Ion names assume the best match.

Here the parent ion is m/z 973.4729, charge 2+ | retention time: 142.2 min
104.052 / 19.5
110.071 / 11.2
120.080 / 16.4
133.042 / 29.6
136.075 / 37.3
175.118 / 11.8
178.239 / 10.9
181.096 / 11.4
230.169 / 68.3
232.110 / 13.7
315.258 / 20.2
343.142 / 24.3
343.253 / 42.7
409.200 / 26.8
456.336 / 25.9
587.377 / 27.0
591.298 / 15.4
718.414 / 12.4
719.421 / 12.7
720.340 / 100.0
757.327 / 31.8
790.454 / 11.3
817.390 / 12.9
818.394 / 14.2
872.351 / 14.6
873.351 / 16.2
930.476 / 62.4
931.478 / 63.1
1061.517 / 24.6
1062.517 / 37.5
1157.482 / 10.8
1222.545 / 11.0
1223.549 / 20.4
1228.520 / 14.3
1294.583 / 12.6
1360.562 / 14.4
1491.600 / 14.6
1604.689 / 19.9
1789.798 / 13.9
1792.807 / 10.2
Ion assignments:
y1 +R	175.118
y6	757.327
y7 +D	872.351
y10 +GID	1157.482
y11 +A	1228.520
b1 +[TMT6plex]-L	343.253
b2 +L	456.336
b3 +M	587.377
b4 +M	718.414
a1	315.258
imm(M)	104.052
imm(C(cam))	133.042
imm(Y)	136.075
tag ion	230.169
y7+i	873.351
Peptide: [TMT6plex]-LLMMAGIDDC[Carbamidomethyl]YTSAR - 0.99
Modifications: a TMT 6/10/11-plex tag on the N-terminus and carbamidomethylation on C10
Elemental formula: C79[13C]4H137N20[15N]O26S3
Calculated monoisotopic mass: 1944.9310 Da
Error: +0.1 ppm
Explained intensity: 39%
Backbone bonds with an ion: 8 of 14
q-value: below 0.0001
From protein: Small ribosomal subunit protein uS5 (RPS2, A0ABI7WAC1)
Position in protein: 229-243
Species: Felis catus
Neutral mass: 1944.931 Da

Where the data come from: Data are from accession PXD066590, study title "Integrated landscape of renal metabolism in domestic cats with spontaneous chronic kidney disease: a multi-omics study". Species of origin: Felis catus. Sample details: material: kidney cortex. Protein cleavage by trypsin. Measured on Orbitrap Fusion Lumos.